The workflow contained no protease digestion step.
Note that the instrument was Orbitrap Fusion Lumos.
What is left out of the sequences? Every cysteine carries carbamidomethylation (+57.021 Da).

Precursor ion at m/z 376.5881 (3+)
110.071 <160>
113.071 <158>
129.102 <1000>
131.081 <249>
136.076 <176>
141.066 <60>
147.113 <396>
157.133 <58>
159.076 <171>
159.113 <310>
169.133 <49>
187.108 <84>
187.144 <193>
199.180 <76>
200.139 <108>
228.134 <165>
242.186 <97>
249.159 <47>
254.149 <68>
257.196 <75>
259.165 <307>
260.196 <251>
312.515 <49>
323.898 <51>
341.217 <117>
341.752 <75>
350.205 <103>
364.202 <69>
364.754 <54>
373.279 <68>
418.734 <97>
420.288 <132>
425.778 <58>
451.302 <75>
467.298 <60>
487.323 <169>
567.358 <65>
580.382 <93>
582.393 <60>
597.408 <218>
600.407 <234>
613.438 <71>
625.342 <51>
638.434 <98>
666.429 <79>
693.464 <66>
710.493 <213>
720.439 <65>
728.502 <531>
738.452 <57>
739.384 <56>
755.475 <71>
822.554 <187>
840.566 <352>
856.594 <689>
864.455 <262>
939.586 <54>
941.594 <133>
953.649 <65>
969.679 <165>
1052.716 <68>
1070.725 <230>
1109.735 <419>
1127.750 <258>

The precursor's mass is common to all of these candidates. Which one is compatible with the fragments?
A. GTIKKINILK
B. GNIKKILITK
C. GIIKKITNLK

(A)

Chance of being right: 0.99
Annotated peaks:
147.113,y1
260.196,y2
373.279,y3
187.144,y3^2
487.323,y4
600.407,y5
728.502,y6
364.754,y6^2
856.594,y7
969.679,y8
323.898,y8^3
1070.725,y9
159.076,b2
755.475,b7
129.102,y1-18
242.186,y2-18
420.288,y7-17^2
1052.716,y9-18
141.066,b2-18
254.149,b3-18
738.452,b7-17
425.778,b8-18^2
131.081,a2
1127.750,precursor
341.217,int INI